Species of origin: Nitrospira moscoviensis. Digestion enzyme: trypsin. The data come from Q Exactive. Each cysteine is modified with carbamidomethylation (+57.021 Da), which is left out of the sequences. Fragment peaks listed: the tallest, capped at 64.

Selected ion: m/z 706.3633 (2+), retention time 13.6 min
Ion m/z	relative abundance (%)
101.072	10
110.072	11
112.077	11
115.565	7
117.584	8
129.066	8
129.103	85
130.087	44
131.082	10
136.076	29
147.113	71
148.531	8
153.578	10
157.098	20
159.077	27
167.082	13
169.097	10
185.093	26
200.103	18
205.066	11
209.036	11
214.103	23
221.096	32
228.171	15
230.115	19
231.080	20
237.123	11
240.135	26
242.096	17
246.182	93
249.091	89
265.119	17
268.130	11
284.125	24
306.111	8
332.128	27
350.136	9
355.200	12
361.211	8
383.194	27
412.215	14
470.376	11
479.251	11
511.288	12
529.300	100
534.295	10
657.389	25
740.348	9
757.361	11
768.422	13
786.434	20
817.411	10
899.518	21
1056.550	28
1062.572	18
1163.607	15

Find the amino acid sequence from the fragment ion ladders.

A precursor at m/z 706.3633 with charge 2+ means a neutral mass of 1410.712 Da.

y series, C-terminal end first, starting from the mass of water plus a proton (19.018):
y1 147.113: +128.095 = K
y2 246.182: +99.069 = V
y3 361.211: +115.029 = D
y5 529.300: +168.089 = a gap that could be A + P
y6 657.389: +128.089 = K
y7 786.434: +129.045 = E
y8 899.518: +113.084 = L/I
y9 1062.572: +163.054 = Y
Gap between the last y ion and the whole peptide (MH+): 349.15 = a gap that could be W + Y

b-ion series, N-terminus onward, starting at 1.007 (a proton):
b2 249.091: +248.084 = a gap that could be M(+15.99) + T
b3 350.136: +101.045 = T

Sequence with mass gaps: {248.084}TYLEK{168.089}DVK. L stands for leucine or isoleucine, which have the same mass.

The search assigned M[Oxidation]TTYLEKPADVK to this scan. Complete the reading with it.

M[Oxidation]T weighs 248.083, for the gap of 248.084.
PA weighs 168.090, for the gap of 168.089.
Whole peptide: calculated 1410.706 Da, measured 1410.712.

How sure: 0.99
Fragment ions:
  529.300 y5
  246.182 y2
  249.091 b2
  129.103 y1-H2O
  147.113 y1
  130.087 y1-NH3
  221.096 a2
  136.076 imm Y
  383.194 internal PADV
  332.128 b3-H2O
  185.093 b2-CH4SO
  657.389 y6
  284.125 internal PAD
  899.518 y8
  786.434 y7
  231.080 b2-H2O
  1062.572 y9
  265.119 internal TY
  228.171 y2-H2O
  768.422 y7-H2O
  511.288 y5-H2O
  355.200 internal EKP
  479.251 internal TTYL
  237.123 internal TY-CO
  534.295 internal YLEK
  169.097 internal PA
  350.136 b3
  361.211 y3